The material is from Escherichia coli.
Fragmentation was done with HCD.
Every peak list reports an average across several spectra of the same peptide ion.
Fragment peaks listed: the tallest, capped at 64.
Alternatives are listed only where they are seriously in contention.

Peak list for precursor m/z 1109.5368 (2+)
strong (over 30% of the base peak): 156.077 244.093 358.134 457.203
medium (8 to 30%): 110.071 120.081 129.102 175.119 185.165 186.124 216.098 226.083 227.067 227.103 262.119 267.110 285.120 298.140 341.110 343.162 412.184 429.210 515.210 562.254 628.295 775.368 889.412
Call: NENVLVGFDELVNFITEEH
Match probability: 0.99
PTMs: none | Elemental formula: C99H148N24O34 | Calculated monoisotopic mass: 2217.0590 Da | Explained intensity: 82% | Cleavages seen: 9 of 18 | From protein: Putative glycosyltransferase WbbK (wbbK, P37751) | Residues whose order the peaks leave open: N1-E2, L5-V12, T16-E17
Matched peaks:
ion	m/z
immonium H	110.07
immonium F	120.08
y1	156.08
a2	216.10
b2-H2O	226.08
b2-NH3	227.07
b2	244.09
NF internal	262.12
y2-H2O	267.11
y2	285.12
b3-NH3	341.11
ENV internal	343.16
b3	358.13
a4	429.21
b4	457.20
y4	515.21
y5	628.30
y6	775.37
y7	889.41